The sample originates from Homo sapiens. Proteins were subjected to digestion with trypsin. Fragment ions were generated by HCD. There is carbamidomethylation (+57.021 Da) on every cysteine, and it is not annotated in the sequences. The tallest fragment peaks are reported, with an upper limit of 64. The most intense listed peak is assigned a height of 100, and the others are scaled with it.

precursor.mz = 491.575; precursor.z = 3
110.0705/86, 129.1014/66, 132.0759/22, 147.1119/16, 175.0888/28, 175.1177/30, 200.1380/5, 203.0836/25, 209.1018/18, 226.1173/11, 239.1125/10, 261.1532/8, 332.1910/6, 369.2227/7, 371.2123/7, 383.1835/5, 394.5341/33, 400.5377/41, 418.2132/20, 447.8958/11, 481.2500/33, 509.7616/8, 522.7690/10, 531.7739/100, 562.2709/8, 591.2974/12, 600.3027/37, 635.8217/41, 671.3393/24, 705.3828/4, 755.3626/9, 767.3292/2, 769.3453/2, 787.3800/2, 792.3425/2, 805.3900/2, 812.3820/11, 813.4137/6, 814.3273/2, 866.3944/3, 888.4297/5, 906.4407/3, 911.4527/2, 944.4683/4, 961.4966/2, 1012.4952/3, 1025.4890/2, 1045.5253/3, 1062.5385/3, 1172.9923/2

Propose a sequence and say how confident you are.
MAAHTMGNATVGRR (99%)

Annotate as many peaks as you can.
175.1177 is y1+, 961.4966 is y9+, 481.2500 is y9++, 1062.5385 is y10+, 531.7739 is y10++, 600.3027 is y11++, 400.5377 is y11+++, 635.8217 is y12++, 671.3393 is y13++, 447.8958 is y13+++, 203.0836 is b2+, 814.3273 is b8+, 371.2123 is y3-NH3+, 944.4683 is y9-NH3+, 522.7690 is y10-H2O++, 591.2974 is y11-H2O++, 175.0888 is a2+, 209.1018 is internal AH, 239.1125 is internal HT, 110.0705 is immonium H